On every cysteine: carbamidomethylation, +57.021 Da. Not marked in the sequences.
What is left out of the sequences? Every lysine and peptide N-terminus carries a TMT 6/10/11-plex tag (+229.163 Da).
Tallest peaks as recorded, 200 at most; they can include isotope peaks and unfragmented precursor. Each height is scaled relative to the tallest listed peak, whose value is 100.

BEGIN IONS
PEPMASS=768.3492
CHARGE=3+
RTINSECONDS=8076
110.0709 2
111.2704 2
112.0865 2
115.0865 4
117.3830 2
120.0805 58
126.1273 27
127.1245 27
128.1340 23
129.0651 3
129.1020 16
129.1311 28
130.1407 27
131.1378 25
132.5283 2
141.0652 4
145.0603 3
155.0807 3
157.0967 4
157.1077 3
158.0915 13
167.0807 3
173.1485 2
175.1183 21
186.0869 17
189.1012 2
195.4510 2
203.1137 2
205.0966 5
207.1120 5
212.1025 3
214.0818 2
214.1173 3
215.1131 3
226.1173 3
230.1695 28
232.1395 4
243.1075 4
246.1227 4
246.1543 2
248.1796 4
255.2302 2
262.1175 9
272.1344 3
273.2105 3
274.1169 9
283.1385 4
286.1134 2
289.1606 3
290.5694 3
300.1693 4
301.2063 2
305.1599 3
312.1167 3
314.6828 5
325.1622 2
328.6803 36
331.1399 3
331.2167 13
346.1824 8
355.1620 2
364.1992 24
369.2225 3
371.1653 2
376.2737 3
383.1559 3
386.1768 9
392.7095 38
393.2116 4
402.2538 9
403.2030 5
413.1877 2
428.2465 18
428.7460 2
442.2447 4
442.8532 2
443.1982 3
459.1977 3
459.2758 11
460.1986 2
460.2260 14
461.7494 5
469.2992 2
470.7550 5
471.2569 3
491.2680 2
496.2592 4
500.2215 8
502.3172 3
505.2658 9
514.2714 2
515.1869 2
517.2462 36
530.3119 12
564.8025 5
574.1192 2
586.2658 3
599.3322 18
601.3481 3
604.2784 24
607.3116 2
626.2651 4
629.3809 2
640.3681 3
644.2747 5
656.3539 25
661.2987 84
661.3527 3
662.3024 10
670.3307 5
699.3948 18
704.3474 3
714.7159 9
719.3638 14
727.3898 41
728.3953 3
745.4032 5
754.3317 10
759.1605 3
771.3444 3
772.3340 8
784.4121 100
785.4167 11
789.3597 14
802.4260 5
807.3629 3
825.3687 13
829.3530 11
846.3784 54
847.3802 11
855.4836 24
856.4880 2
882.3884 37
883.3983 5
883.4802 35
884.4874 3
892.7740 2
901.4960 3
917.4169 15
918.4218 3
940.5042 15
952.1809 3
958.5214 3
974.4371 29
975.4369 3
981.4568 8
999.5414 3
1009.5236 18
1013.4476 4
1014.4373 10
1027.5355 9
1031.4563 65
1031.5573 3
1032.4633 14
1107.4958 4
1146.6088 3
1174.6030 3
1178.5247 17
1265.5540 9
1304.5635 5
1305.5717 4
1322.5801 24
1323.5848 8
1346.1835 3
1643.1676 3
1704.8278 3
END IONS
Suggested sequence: TAGAS(ph)GAGVGSFGGAGQGSGGGGGGR (very strong, 99%)
Modifications: phosphorylation on S5 | Molecular formula: C86[13C]4H145N31[15N]O37P | Theoretical neutral mass: 2302.0291 Da | Intensity explained: 74% | Bonds covered: 24 of 25 | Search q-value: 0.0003 | Taxon: Chlamydomonas reinhardtii | Order not shown by the fragments: S5-G6
Fragment annotation:
112.0865	imm R-NH3
120.0805	imm F
126.1273	reporter
127.1245	reporter
128.1340	reporter
129.0651	internal AG
129.1020	internal GV-CO
129.1311	reporter
130.1407	reporter
131.1378	reporter
145.0603	internal GS
157.0967	internal GV
157.1077	y(1)-H2O
158.0915	y(1)-NH3
175.1183	y(1)
186.0869	internal GQ
205.0966	internal FG
214.1173	internal GVG
215.1131	y(2)-NH3
230.1695	intact tag
232.1395	y(2)
243.1075	internal GQG
262.1175	internal FGG
272.1344	y(3)-NH3
289.1606	y(3)
331.2167	b(1)
346.1824	y(4)
386.1768	y(5)-NH3
402.2538	b(2)
403.2030	y(5)
443.1982	y(6)-NH3
459.2758	b(3)
460.2260	y(6)
500.2215	y(7)-NH3
502.3172	a(4)
517.2462	y(7)
530.3119	b(4)
586.2658	y(8)-H2O
599.3322	b(5)-H3PO4
604.2784	y(8)
644.2747	y(9)-NH3
656.3539	b(6)-H3PO4
661.2987	y(9)
662.3024	y(9)+i
727.3898	b(7)-H3PO4
728.3953	b(7)-H3PO4+i
754.3317	b(6)
771.3444	y(10)-H2O
772.3340	y(10)-NH3
784.4121	b(8)-H3PO4
785.4167	b(8)-H3PO4+i
789.3597	y(10)
807.3629	b(7)-H2O
825.3687	b(7)
829.3530	y(11)-NH3
846.3784	y(11)
847.3802	y(11)+i
882.3884	b(8)
883.3983	b(8)+i
883.4802	b(9)-H3PO4
884.4874	b(9)-H3PO4+i
917.4169	y(12)
918.4218	y(12)+i
940.5042	b(10)-H3PO4
974.4371	y(13)
975.4369	y(13)+i
981.4568	b(9)
1013.4476	y(14)-H2O
1014.4373	y(14)-NH3
1027.5355	b(11)-H3PO4
1031.4563	y(14)
1032.4633	y(14)+i
1107.4958	b(11)-H2O
1174.6030	b(12)-H3PO4
1178.5247	y(15)
1265.5540	y(16)
1304.5635	y(17)-H2O
1305.5717	y(17)-H2O+i
1322.5801	y(17)
1323.5848	y(17)+i

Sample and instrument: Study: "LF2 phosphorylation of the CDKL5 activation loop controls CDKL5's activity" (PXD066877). In terms of species, the sample is from Chlamydomonas reinhardtii. Recorded for this sample: method: TMT 6-plex, Q Exactive Plus. Cleaved with trypsin. Ion dissociation was performed by HCD.